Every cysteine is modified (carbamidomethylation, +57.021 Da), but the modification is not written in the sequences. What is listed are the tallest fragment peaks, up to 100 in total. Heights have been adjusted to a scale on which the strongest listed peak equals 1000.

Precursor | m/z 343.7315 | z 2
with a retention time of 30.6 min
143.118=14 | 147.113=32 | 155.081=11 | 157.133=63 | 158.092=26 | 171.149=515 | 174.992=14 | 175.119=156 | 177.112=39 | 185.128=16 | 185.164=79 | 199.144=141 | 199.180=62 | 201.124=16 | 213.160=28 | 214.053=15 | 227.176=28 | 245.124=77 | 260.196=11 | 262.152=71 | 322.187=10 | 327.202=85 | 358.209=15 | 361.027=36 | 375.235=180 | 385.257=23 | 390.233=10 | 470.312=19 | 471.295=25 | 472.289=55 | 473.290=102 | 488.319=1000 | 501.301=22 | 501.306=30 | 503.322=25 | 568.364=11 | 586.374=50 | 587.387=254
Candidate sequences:
  VVGGKVK, probability 0.60
Assigned peaks:
y1: 147.11
a2: 171.15
b2: 199.14
y5-NH3: 471.30
y5: 488.32
y6: 587.39

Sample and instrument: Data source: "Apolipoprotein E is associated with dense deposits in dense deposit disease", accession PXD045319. Sample organism: Homo sapiens. The study compares the glomerular proteome of two forms of C3 glomerulopathy, dense deposit disease and C3 glomerulonephritis, to explain why deposits appear dense only in dense deposit disease. Glomeruli were laser-microdissected from kidney biopsies of patient cases and controls and analysed by label-free LC-MS/MS. The sample: material: laser-microdissected glomeruli (FFPE kidney biopsy); clinical group: C3 glomerulonephritis. Proteins were digested with trypsin.